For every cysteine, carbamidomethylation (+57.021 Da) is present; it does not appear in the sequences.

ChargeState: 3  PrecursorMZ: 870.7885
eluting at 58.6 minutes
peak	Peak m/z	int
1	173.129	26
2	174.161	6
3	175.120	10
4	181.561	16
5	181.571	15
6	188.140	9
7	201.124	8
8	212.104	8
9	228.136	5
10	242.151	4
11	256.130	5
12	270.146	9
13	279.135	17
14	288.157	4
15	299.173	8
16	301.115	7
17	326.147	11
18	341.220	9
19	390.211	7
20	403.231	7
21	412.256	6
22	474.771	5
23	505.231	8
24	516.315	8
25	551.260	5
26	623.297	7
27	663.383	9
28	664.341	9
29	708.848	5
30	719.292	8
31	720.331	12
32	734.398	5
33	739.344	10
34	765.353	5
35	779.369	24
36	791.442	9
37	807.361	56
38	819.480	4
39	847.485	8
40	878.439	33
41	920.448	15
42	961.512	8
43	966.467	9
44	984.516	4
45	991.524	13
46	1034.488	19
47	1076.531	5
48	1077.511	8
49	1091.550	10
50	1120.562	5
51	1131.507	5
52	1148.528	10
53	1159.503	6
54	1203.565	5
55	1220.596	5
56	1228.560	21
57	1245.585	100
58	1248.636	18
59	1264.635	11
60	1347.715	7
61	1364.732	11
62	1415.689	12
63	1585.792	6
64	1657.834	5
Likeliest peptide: SISAGPTLNLAK[Acetyl]K[Acetyl]PNNLSSNENTR
Match confidence: fairly confident
Mods: acetylation on K12 and acetylation on K13
Chemical formula: C109H184N34O40
Theoretical neutral mass: 2609.3409 Da
Matched intensity: 52%
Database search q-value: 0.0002
From protein: DNA repair and recombination protein RDH54 (RDH54, P38086)
Residues: 83-106
Measured neutral mass: 2609.344 Da
Residues the ladder does not order: S1-I2, A4-A11, S19-E21, N22-T23
Fragment annotation:
175.120  y1
390.211  y3
720.331  y6
807.361  y7
920.448  y8
1034.488  y9
1148.528  y10
1245.585  y11
623.297  y11^2
1415.689  y12
1585.792  y13
201.124  b2
288.157  b3
1131.507  y10-17
1228.560  y11-17
270.146  b3-18
173.129  a2
212.104  internal-PN
228.136  internal-LN
242.151  internal-AK[Acetyl]
256.130  internal-GPT
299.173  internal-NLA
326.147  internal-PNN
341.220  internal-K[Acetyl]K[Acetyl]
412.256  internal-AK[Acetyl]K[Acetyl]

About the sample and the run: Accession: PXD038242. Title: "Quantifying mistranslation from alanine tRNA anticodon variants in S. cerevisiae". The origin of the sample is Saccharomyces cerevisiae. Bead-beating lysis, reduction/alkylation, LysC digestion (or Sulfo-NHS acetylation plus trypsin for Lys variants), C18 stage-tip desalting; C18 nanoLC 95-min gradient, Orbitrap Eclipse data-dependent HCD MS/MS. Conditions of this sample: material: cells; medium: medium lacking leucine and uracil. Proteins were digested with trypsin. Precursors were fragmented using HCD; instrument: Orbitrap Eclipse.